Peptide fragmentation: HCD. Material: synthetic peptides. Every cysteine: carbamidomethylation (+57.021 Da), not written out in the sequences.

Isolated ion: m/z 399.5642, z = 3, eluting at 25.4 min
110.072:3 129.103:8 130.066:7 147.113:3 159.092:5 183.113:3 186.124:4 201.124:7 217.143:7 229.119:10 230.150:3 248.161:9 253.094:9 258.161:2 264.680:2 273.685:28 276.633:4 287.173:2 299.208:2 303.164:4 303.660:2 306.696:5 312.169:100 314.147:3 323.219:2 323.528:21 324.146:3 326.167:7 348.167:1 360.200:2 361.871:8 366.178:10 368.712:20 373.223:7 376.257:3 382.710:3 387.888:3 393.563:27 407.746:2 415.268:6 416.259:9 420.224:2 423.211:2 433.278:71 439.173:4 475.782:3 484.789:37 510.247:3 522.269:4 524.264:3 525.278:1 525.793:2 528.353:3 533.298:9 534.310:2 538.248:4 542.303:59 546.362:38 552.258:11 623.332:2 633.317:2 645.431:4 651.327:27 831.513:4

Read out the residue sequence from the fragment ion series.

The precursor m/z of 399.5642 at charge 3+ translates to a neutral mass of 1195.671 Da.

y series, read from the C-terminus, starting from water plus a proton (19.018):
y1 147.113: +128.095 = K
y2 248.161: +101.048 = T
y3 376.257: +128.096 = K
y4 433.278: +57.021 = G
y5 546.362: +113.084 = L/I
y6 645.431: +99.069 = V
y7 831.513: +186.082 = W
The last y ion falls 365.17 short of MH+, which corresponds to residues left unassigned

Series: b; read from: N-terminus; start: a proton (1.007):
b2 229.119: +228.112 = maybe D + L/I, or E + V, or M + P; order not shown
b3 366.178: +137.059 = H
b4 552.258: +186.080 = W
b5 651.327: +99.069 = V

Putting the steps together: <228.112>HWVLGKTK. This is not a full sequence. L is written for L/I.

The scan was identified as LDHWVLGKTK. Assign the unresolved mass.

LD weighs 228.111, for the gap of 228.112.
Its calculated mass is 1195.671 Da, and the precursor gives 1195.671.

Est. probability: 99%
Annotated peaks: imm H 110.072, y1-H2O+ 129.103, y1+ 147.113, imm W 159.092, internal-GK 186.124, a2+ 201.124, y4++ 217.143, b2+ 229.119, y2-H2O+ 230.150, y2+ 248.161, internal-DH 253.094, y5-H2O++ 264.680, y5++ 273.685, b4++ 276.633, internal-GKT 287.173, internal-LGK 299.208, y6++ 323.219, y8+++ 323.528, internal-HW 324.146, b5++ 326.167, b3-H2O+ 348.167, y9+++ 361.871, b3+ 366.178, y3+ 376.257, b6++ 382.710, p-H2O+++ 393.563, y7-NH3++ 407.746, y4-H2O+ 415.268, y7++ 416.259, y4+ 433.278, internal-DHW 439.173, y8-H2O++ 475.782, y8++ 484.789, a4+ 524.264, b9++ 525.793, y5-H2O+ 528.353, y9-H2O++ 533.298, y9++ 542.303, y5+ 546.362, b4+ 552.258, a5+ 623.332, b5-H2O+ 633.317, y6+ 645.431, b5+ 651.327, y7+ 831.513